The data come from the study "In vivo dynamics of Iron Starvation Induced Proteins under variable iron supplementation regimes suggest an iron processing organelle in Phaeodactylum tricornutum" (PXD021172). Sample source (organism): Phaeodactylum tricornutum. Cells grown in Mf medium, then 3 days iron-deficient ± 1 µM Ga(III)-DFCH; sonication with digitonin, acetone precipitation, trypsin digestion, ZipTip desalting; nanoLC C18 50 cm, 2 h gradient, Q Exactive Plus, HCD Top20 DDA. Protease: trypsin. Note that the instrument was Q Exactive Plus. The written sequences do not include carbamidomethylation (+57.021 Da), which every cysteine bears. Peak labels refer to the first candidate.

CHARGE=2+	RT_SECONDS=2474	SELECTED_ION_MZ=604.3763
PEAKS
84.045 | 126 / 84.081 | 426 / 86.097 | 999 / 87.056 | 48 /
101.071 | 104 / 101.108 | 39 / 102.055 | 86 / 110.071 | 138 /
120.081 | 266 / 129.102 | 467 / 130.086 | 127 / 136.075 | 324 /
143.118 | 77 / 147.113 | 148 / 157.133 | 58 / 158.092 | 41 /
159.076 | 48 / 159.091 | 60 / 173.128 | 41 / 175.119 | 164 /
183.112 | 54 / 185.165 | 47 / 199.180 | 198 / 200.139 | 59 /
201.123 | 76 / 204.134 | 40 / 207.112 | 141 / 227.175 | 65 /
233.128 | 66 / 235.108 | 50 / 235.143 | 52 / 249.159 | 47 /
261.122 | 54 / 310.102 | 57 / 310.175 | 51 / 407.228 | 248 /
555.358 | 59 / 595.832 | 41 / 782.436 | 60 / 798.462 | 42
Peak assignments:
immonium K-NH3: 84.081
immonium L/I: 86.097
a1: 101.108
y1-H2O: 129.102
y1-NH3: 130.086
immonium Y: 136.075
y1: 147.113
b2-NH3: 183.112
b2: 200.139
y2: 310.175
y3: 407.228
y6: 782.436
Candidate: KAIILYVPYK 99%
Mods: none
Precursor error: +0.3 ppm
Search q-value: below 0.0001
Neutral mass: 1206.738 Da
Stretches of unproven order: K1-A2, L5-V7